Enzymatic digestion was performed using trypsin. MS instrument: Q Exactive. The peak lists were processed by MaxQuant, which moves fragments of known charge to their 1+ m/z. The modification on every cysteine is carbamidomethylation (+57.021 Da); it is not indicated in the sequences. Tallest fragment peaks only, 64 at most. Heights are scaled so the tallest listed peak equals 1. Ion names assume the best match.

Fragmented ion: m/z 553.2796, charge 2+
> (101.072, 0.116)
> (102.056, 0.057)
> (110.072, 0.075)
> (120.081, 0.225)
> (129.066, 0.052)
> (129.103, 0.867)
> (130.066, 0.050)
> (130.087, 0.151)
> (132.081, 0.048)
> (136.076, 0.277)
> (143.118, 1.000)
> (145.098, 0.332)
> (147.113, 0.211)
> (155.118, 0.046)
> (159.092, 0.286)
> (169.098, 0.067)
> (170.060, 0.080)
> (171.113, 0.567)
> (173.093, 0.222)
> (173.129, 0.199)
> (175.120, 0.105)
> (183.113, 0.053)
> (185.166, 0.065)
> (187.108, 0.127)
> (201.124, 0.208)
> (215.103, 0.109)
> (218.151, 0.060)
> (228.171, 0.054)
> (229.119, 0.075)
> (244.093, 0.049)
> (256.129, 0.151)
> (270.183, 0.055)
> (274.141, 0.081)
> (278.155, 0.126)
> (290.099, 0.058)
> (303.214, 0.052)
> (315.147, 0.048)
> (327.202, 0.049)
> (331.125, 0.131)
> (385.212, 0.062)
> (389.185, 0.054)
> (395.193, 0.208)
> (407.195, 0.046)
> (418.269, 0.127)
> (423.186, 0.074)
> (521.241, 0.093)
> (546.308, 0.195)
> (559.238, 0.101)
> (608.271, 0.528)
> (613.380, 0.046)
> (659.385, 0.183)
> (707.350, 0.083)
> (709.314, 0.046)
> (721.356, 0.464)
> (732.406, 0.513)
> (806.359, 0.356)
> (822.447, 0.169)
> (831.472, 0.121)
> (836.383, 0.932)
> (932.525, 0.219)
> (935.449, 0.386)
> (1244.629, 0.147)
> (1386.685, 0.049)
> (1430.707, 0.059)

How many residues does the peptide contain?
Length: 10 residues.

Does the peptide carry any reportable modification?
Negative.

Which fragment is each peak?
{"immonium E": 102.056, "y1-18": 129.103, "y1-17": 130.087, "a2": 143.118, "y1": 147.113, "b2": 171.113, "b3": 270.183, "y2": 278.155, "SNE internal": 331.125, "b4": 385.212, "y3-18": 389.185, "y3": 407.195, "y4": 521.241, "y5": 608.271, "y6": 721.356, "y7": 836.383, "y8": 935.449}

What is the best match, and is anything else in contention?
GLVDISNEMK, 0.99

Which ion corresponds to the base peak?
At m/z 143.118: a2, corresponding to the first 2 residues (GL), charge 1+, minus CO.